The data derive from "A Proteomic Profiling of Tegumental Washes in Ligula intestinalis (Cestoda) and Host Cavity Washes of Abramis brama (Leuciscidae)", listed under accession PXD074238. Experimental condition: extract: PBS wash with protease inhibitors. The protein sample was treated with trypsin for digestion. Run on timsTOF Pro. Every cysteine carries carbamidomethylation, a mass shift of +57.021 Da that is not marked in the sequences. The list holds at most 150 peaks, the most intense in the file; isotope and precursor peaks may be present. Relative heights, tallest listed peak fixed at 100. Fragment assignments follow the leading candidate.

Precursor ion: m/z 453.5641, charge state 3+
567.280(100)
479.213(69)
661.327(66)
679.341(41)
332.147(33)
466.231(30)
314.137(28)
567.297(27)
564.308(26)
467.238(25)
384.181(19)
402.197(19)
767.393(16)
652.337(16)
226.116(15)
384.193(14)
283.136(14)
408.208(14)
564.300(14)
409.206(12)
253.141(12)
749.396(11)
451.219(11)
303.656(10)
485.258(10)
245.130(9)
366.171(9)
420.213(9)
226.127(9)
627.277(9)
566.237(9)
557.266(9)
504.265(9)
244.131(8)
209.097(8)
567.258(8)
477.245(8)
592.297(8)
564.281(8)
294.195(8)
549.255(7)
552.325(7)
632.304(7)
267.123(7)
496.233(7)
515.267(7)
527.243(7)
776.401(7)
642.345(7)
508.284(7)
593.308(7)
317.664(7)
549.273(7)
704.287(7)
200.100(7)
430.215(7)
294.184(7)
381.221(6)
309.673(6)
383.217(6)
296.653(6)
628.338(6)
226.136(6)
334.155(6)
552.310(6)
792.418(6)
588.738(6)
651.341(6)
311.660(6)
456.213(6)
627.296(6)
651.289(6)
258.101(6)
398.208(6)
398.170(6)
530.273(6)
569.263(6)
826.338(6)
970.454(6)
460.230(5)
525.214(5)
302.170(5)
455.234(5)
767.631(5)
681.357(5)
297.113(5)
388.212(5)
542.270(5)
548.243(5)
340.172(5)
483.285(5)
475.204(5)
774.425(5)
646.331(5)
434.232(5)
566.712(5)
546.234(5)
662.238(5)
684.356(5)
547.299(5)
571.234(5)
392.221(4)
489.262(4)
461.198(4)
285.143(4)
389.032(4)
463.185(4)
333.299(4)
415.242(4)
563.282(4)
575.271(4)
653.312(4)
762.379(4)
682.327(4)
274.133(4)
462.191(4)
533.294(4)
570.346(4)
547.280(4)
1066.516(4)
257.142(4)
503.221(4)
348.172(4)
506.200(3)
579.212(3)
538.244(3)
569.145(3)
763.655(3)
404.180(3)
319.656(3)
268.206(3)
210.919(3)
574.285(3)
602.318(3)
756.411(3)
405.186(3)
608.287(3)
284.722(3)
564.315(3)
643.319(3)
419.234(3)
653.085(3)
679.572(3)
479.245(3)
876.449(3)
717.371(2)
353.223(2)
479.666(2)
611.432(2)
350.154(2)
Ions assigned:
244.131: internal-DK
294.184: y2
296.653: b5++
302.170: internal-SIT
314.137: b3-H2O
332.147: b3
340.172: b6++
384.193: y7++
402.197: internal-TGDK
451.219: a4
461.198: b4-H2O
466.231: y4
479.213: b4
549.273: y5-H2O
564.308: a5
567.280: y5
574.285: b5-H2O
592.297: b5
642.345: y11-H2O++
651.341: y11++
661.327: b6-H2O
679.341: b6
749.396: y7-H2O
767.393: y7
792.418: b7
Interpretation: GHHFLSITGDKF
Certainty: 99%
Mods: none | Formula: C63H91N17O17 | Calculated mass: 1357.6779 Da | Precursor error: -5.4 ppm | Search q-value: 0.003 | Observed mass: 1357.670 Da | Peptide ends: one end was not made by the enzyme